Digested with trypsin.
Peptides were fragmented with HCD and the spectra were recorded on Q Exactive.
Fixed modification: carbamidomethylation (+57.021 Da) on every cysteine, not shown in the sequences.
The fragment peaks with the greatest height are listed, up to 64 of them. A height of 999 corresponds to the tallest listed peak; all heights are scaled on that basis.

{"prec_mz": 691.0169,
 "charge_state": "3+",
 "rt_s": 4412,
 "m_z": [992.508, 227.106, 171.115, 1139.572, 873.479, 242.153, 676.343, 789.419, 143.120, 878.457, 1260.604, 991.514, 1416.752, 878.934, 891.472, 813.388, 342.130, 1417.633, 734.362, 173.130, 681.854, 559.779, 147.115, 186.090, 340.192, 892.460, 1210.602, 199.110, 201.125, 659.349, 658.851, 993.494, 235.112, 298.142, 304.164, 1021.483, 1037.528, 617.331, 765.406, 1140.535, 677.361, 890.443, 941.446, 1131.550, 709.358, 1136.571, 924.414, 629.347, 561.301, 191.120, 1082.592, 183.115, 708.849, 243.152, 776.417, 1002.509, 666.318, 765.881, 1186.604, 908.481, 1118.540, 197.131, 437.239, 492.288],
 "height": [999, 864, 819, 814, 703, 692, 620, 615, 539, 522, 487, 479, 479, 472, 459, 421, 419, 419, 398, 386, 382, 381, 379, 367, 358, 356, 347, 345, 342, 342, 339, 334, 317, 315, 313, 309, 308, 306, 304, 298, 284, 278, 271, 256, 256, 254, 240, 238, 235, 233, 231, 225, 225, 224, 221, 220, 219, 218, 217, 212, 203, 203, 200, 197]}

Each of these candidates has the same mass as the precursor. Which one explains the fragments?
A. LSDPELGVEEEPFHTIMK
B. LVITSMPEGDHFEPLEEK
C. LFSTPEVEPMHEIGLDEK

Select A (LSDPELGVEEEPFHTIMK). Series b and y, matched ions: 11 for A, 1 for B and 2 for C.

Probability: 99%
Labelled peaks:
ion	m/z
y1	147.115
a2	173.130
b2-H2O	183.115
b2	201.125
b3-H2O	298.142
y7(2+)	437.239
y4	492.288
y5	629.347
y12(2+)	708.849
y6	776.417
y7	873.479
y8	1002.509
y9	1131.550
y10	1260.604